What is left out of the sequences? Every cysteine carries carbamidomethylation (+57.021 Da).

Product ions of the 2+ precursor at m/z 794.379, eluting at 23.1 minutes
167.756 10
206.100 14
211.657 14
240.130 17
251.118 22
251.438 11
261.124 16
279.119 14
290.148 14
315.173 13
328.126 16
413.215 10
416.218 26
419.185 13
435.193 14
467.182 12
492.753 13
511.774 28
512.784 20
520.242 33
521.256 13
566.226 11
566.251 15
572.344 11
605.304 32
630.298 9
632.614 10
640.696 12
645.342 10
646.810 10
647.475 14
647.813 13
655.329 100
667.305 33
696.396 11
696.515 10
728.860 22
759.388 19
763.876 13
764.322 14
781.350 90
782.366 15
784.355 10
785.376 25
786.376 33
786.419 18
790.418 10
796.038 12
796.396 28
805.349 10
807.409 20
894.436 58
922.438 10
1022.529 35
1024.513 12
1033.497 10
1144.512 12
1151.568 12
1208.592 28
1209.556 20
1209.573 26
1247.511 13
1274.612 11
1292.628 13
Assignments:
ion	m/z
y2 +DR	290.148
y3 +E	419.185
y4 +T	520.242
y5 +F	667.305
y6 +N	781.350
y7 +I	894.436
y8 +K	1022.529
y8²⁺	511.774
y9 +E	1151.568
y10 +G	1208.592
y11²⁺ +T	655.329
y12²⁺ +F	728.860
b2 +MF	279.119
b5 +TGE	566.226
b7 +KI	807.409
y6-NH3	764.322
y11-NH3	1292.628
y11-NH3²⁺	646.810
a2	251.118
precursor-H2O²⁺	785.376
TGEK internal	416.218
Peptide call: MFTGEKINFTEDR
ID confidence: high, 99%
Chemical formula: C69H106N18O23S | Theoretical neutral mass: 1586.7399 Da | Cleavages seen: 11 of 12 | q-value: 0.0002 | Observed mass: 1586.743 Da | Stretches of unproven order: D12-R13

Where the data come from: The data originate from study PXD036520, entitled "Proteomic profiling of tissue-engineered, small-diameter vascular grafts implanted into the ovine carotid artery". The sample derives from Ovis aries. The protease used was trypsin. Source instrument: timsTOF Pro.